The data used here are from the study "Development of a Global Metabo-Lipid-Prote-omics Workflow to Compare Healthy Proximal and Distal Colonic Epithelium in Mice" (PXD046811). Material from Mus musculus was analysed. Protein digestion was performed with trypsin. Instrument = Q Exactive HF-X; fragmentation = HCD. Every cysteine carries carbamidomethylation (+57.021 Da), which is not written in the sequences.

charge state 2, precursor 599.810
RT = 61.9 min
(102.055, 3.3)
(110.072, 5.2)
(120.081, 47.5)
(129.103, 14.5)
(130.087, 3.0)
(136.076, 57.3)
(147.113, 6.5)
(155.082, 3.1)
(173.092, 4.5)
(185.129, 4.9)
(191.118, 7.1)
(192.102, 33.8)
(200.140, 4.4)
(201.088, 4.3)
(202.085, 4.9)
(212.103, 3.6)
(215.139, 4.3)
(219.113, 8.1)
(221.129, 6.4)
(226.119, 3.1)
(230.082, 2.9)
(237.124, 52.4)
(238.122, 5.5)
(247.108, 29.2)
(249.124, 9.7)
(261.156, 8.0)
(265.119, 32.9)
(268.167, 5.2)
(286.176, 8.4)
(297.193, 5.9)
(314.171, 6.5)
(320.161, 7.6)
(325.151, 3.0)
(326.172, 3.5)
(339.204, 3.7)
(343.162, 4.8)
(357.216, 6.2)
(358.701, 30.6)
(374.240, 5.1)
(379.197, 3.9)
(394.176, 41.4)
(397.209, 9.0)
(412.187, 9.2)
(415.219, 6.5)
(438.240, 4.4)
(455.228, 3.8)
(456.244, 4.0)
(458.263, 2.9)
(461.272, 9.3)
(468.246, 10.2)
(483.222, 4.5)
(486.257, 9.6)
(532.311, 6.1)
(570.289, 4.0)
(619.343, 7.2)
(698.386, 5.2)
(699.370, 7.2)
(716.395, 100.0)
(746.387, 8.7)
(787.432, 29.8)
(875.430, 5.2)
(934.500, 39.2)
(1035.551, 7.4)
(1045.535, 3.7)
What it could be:
- YTFAPSASLNK [0.99]
PTMs: none
Elemental formula: C55H83N13O17
Matched intensity: 77%
Bond coverage: 10 of 10
Residues whose order the peaks leave open: none
Assignments: 147.113 [y1 +K] | 261.156 [y2 +N] | 374.240 [y3 +L] | 461.272 [y4 +S] | 532.311 [y5 +A] | 619.343 [y6 +S] | 716.395 [y7 +P] | 358.701 [y7++] | 787.432 [y8 +A] | 934.500 [y9 +F] | 1035.551 [y10 +T] | 265.119 [b2 +YT] | 412.187 [b3 +F] | 483.222 [b4 +A] | 129.103 [y1-H2O] | 130.087 [y1-NH3] | 357.216 [y3-NH3] | 698.386 [y7-H2O] | 699.370 [y7-NH3] | 247.108 [b2-H2O] | 394.176 [b3-H2O] | 237.124 [a2] | 455.228 [a4] | 191.118 [FA-CO internal] | 219.113 [FA internal] | 221.129 [TF-CO internal] | 249.124 [TF internal] | 320.161 [TFA internal] | 343.162 [PSAS internal] | 456.244 [PSASL internal] | 570.289 [PSASLN internal] | 120.081 [imm(F)] | 136.076 [imm(Y)]